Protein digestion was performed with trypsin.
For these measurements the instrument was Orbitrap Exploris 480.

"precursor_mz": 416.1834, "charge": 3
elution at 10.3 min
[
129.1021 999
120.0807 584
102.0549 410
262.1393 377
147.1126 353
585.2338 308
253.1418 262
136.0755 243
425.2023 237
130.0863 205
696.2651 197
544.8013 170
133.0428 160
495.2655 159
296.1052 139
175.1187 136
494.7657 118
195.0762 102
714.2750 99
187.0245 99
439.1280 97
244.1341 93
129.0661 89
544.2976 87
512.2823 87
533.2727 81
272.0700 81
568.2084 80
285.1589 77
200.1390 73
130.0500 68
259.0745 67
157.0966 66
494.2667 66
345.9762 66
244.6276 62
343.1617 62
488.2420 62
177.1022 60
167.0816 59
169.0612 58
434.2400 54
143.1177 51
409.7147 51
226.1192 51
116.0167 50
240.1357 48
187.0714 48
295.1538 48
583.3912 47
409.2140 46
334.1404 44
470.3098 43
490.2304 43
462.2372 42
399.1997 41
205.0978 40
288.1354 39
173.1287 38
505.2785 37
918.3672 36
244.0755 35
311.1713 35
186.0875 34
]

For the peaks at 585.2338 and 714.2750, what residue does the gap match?
Measured gap 129.0412 versus residue mass 129.0426: a match to glutamate (E).

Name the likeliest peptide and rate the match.
AKEGFEC[+57.0215]YDK
Estimated confidence: 99%

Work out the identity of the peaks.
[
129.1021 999 y1-H2O
120.0807 584 imm. F
102.0549 410 imm. E
262.1393 377 y2
147.1126 353 y1
585.2338 308 y4
253.1418 262 none
136.0755 243 imm. Y
425.2023 237 y3
130.0863 205 y1-NH3
696.2651 197 y5-H2O
544.8013 170 none
133.0428 160 imm. C(cam)
495.2655 159 none
296.1052 139 none
175.1187 136 none
494.7657 118 none
195.0762 102 none
714.2750 99 y5
187.0245 99 none
439.1280 97 int C[+57.0215]YD
244.1341 93 none
129.0661 89 none
544.2976 87 none
512.2823 87 none
533.2727 81 b5
272.0700 81 none
568.2084 80 y4-NH3
285.1589 77 none
200.1390 73 b2
130.0500 68 none
259.0745 67 none
157.0966 66 none
494.2667 66 none
345.9762 66 none
244.6276 62 none
343.1617 62 none
488.2420 62 none
177.1022 60 none
167.0816 59 none
169.0612 58 none
434.2400 54 none
143.1177 51 none
409.7147 51 none
226.1192 51 none
116.0167 50 none
240.1357 48 none
187.0714 48 none
295.1538 48 none
583.3912 47 none
409.2140 46 none
334.1404 44 int EGF
470.3098 43 none
490.2304 43 none
462.2372 42 int KEGF
399.1997 41 none
205.0978 40 none
288.1354 39 none
173.1287 38 none
505.2785 37 a5
918.3672 36 y7
244.0755 35 none
311.1713 35 b3-H2O
186.0875 34 none
]